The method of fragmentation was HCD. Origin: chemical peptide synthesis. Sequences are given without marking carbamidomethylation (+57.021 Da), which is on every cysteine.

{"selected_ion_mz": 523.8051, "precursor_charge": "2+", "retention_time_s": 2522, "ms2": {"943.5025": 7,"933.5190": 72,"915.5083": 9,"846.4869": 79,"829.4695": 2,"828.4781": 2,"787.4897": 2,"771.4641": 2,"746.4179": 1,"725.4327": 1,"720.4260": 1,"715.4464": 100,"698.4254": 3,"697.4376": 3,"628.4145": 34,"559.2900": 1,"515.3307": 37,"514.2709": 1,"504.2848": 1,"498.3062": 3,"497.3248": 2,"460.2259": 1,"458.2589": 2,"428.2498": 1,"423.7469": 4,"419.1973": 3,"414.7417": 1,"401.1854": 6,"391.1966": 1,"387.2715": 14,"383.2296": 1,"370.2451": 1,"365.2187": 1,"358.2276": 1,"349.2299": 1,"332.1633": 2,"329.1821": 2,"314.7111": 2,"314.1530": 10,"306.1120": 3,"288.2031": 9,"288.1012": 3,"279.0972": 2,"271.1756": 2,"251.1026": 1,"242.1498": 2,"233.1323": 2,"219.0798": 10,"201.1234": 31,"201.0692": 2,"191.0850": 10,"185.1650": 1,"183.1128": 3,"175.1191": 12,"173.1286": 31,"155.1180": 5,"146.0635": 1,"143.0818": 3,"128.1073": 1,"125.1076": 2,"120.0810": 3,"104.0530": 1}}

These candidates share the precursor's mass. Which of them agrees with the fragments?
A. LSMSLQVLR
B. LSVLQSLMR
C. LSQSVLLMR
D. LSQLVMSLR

Pick A, LSMSLQVLR. In terms of matched b and y ions, the counts are 14 for A, 5 for B, 6 for C and 7 for D.

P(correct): 0.99
Assigned peaks: {"715.4464": "y6", "846.4869": "y7", "933.5190": "y8", "515.3307": "y4", "628.4145": "y5", "173.1286": "a2", "201.1234": "b2", "387.2715": "y3", "175.1191": "y1", "314.1530": "b3-18", "219.0798": "int(SM)", "191.0850": "int(SM-28)", "288.2031": "y2", "915.5083": "y8-18", "401.1854": "b4-18", "423.7469": "y7^2", "419.1973": "b4", "288.1012": "int(SMS-18)", "306.1120": "int(SMS)", "183.1128": "b2-18", "697.4376": "y6-18", "498.3062": "y4-17", "698.4254": "y6-17", "314.7111": "y5^2", "828.4781": "y7-18", "458.2589": "y8-18^2", "329.1821": "int(SLQ)", "332.1633": "b3", "271.1756": "y2-17", "201.0692": "int(SM-18)", "242.1498": "int(LQ)", "428.2498": "int(SLQV)", "414.7417": "y7-18^2", "460.2259": "int(MSLQ)", "514.2709": "b5-18", "370.2451": "y3-17", "358.2276": "y6^2", "104.0530": "immonium M"}